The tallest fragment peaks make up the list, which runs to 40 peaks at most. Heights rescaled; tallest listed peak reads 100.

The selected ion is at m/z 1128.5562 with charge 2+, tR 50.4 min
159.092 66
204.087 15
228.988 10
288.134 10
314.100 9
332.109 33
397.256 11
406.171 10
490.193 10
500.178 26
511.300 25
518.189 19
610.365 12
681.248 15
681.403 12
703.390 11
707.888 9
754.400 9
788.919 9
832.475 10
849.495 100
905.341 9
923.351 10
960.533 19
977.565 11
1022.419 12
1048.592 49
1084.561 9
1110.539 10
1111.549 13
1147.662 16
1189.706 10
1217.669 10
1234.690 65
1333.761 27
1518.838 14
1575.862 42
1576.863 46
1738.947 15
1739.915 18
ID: DDTWYGGQVSVAQPAAVNHLK (confidence 0.99)
Formula: C100H150N28O32; Theoretical neutral mass: 2255.0971 Da; Precursor mass error: +0.3 ppm; Explained intensity: 83%; Bonds covered: 14 of 20; Residues the ladder does not order: D1-T3, G7-Q8, P14-A15, H19-K21
Peak labels: [(159.092, "imm. W"), (288.134, "int. TW"), (314.100, "b3-18"), (332.109, "b3"), (397.256, "y3"), (406.171, "int. YGGQ"), (490.193, "a4"), (500.178, "b4-18"), (511.300, "y4"), (518.189, "b4"), (610.365, "y5"), (681.248, "b5"), (681.403, "y6"), (832.475, "y8-17"), (849.495, "y8"), (905.341, "b8-18"), (923.351, "b8"), (960.533, "y9-17"), (977.565, "y9"), (1022.419, "b9"), (1048.592, "y10"), (1147.662, "y11"), (1217.669, "y12-17"), (1234.690, "y12"), (1333.761, "y13"), (1518.838, "y15"), (1575.862, "y16"), (1576.863, "y16 iso1")]

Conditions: The digesting enzyme was trypsin. Tandem mass spectra were obtained on Orbitrap Exploris 480 by means of HCD fragmentation.